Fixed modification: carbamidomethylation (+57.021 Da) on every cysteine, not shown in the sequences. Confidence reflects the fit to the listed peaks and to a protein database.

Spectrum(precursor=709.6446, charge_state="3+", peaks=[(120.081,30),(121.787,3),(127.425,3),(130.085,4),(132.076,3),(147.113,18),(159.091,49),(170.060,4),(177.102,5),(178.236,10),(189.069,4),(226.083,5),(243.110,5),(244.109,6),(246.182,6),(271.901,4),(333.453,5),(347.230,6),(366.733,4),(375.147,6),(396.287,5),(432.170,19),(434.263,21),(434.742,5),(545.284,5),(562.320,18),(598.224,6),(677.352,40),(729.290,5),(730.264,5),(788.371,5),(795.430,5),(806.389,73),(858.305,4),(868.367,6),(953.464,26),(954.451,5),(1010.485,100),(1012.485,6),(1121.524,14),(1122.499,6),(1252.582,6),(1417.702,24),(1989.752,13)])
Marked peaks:
147.113,y1+ +K
246.182,y2+ +V
347.230,y3+ +T
434.263,y4+ +S
562.320,y5+ +Q
677.352,y6+ +D
806.389,y7+ +E
953.464,y8+ +F
1010.485,y9+ +G
1252.582,y11+ +NQ
189.069,b2+ +MG
375.147,b3+ +W
432.170,b4+ +G
130.085,y1-NH3+
788.371,y7-H2O+
1121.524,y10-NH3+
868.367,y16-NH3++
730.264,b7-NH3+
243.110,internal NQ
244.109,internal GW
120.081,F immonium
159.091,W immonium
Best candidate: MGWGSNNQNQGFEDQSTVK [0.99]
PTMs: none
Chemical formula: C88H131N27O33S
Calculated monoisotopic mass: 2125.9123 Da
Precursor error: -0.2 ppm
Neutral mass: 2125.912 Da

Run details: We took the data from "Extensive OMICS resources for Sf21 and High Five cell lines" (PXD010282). The study covers Spodoptera frugiperda and Trichoplusia ni. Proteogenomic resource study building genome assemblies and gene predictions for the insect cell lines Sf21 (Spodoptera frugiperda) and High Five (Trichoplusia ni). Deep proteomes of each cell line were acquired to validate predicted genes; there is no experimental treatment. Recorded for this sample: strain: High Five; material: cells; extract: tryptic peptides, high pH reversed-phase prefractionated; method: MaxQuant Andromeda peak list, HCD FTMS. enzyme=trypsin. Charge deconvolution was applied to those fragments whose charge was readable.